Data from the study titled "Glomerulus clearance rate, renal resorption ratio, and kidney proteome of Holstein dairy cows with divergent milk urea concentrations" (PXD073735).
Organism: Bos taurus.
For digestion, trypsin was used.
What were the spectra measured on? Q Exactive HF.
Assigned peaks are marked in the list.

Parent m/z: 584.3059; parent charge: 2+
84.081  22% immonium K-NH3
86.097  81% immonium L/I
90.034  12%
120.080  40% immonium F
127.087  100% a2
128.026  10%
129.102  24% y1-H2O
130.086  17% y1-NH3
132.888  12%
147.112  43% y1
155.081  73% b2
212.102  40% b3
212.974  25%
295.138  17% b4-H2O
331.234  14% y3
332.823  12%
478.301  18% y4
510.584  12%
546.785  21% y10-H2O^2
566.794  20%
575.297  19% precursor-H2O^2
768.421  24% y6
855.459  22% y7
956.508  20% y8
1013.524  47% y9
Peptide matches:
- GPGTSFE(+14.02)FALK 0.85
Modified residues: methylation on E7; Theoretical neutral mass: 1166.5972 Da; Mass error: +0.1 ppm; Bond coverage: 7 of 10; Measured neutral mass: 1166.597 Da; Order taken from the database: G1-P2, F6-E7, A9-L10